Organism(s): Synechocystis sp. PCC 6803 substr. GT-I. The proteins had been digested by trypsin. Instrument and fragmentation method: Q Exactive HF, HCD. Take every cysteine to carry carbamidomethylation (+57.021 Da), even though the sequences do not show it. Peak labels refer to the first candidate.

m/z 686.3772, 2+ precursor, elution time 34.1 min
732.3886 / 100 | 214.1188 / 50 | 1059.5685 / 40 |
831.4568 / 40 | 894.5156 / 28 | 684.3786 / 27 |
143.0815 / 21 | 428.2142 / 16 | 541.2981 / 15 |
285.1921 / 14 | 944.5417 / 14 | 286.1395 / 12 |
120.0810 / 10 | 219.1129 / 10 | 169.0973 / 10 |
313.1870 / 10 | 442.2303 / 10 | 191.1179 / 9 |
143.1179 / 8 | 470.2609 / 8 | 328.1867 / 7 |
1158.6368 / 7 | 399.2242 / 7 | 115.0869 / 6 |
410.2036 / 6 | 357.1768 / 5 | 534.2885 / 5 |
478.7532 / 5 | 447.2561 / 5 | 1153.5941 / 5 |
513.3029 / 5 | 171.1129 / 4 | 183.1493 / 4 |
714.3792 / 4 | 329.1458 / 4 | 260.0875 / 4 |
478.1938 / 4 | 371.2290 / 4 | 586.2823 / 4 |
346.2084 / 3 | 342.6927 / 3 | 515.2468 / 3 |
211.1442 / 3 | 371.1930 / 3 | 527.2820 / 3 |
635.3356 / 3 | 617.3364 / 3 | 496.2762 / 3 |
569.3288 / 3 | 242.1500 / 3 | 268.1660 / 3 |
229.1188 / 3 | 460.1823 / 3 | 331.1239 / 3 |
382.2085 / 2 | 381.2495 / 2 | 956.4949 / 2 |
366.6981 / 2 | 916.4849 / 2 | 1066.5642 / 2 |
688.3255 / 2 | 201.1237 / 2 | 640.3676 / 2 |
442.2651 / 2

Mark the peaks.
| m/z | ion |
|---|---|
| 115.0869 | a_2 |
| 143.0815 | b_2 |
| 143.1179 | int. AV-CO |
| 171.1129 | int. AV |
| 201.1237 | y_2-NH3 |
| 214.1188 | b_3 |
| 229.1188 | int. N[Deamidated]I |
| 242.1500 | int. AAV |
| 285.1921 | a_4 |
| 286.1395 | int. AVN[Deamidated] |
| 313.1870 | b_4 |
| 328.1867 | int. VN[Deamidated]I |
| 346.2084 | y_4 |
| 357.1768 | int. AAVN[Deamidated] |
| 366.6981 | y_8^2 |
| 399.2242 | int. AVN[Deamidated]I |
| 410.2036 | b_5-H2O |
| 428.2142 | b_5 |
| 447.2561 | y_5 |
| 513.3029 | a_6 |
| 515.2468 | int. PTSTGA |
| 534.2885 | y_6 |
| 541.2981 | b_6 |
| 635.3356 | y_7 |
| 640.3676 | b_7 |
| 714.3792 | y_8-H2O |
| 732.3886 | y_8 |
| 831.4568 | y_9 |
| 944.5417 | y_10 |
| 1059.5685 | y_11 |
| 1158.6368 | y_12 |

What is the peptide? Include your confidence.
AAAVN[Deamidated]IVPTSTGAAK (0.99)

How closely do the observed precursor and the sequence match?
The error is -0.5 ppm relative to the theoretical m/z of 686.3775.